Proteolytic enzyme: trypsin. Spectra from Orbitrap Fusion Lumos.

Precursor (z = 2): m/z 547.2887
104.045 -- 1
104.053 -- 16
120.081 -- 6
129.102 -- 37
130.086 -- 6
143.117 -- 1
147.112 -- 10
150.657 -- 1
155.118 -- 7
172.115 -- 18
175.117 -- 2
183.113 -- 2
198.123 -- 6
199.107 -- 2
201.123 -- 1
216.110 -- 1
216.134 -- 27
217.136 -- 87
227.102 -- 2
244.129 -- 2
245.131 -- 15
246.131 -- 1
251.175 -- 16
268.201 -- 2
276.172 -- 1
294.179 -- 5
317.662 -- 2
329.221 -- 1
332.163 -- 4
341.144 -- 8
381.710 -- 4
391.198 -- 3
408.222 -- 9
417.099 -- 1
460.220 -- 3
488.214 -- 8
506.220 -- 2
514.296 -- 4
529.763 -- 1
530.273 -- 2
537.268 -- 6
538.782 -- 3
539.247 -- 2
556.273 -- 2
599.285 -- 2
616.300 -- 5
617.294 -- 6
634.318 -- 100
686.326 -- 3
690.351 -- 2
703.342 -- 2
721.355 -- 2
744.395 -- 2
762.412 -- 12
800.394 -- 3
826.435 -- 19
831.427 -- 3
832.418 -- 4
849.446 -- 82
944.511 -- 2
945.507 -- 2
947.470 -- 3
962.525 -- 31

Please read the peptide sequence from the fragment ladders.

Taking the precursor at m/z 547.2887 with its charge of 2+, we get a neutral mass of 1092.563 Da.

y-ion series, C-terminus onward, starting at 19.018 (water plus a proton):
y1 147.112: +128.094 = K
y2 294.179: +147.067 = F
y3 408.222: +114.043 = N
y4 537.268: +129.046 = E
y5 634.318: +97.050 = P
y6 762.412: +128.094 = K
y7 849.446: +87.034 = S
y8 962.525: +113.079 = L/I
MH+ minus the last y ion: 131.05 = M

Beginning at a proton (1.007), read the b ions from the N-terminus:
b2 245.131: +244.124 = tentatively F + P, or L/I + M, order unknown
b3 332.163: +87.032 = S
b? 800.394: +468.231 = a gap of unknown composition
b? 947.470: +147.076 = F
Spacing between the final b ion and MH+ minus water: 128.09 = K

We match the spectrum to MLSKPENFK, calculated mass 1092.564 Da. Telling L from I takes more than these masses.

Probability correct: 99%
Identified fragments:
y1 147.112
y2 294.179
y3 408.222
y4 537.268
y5 634.318
y5²⁺ 317.662
y6 762.412
y6²⁺ 381.710
y7 849.446
y8 962.525
b2 245.131
b3 332.163
b7 800.394
b8 947.470
y1-H2O 129.102
y1-NH3 130.086
y2-H2O 276.172
y3-NH3 391.198
y5-NH3 617.294
y6-H2O 744.395
y7-H2O 831.427
y7-NH3 832.418
y8-H2O 944.511
y8-NH3 945.507
a2 217.136
int. LS-H2O 183.113
int. SK-H2O 198.123
int. PE-CO 199.107
int. LS 201.123
int. SK 216.134
int. PE 227.102
int. PEN 341.144
int. PENF 488.214
M immonium 104.053
F immonium 120.081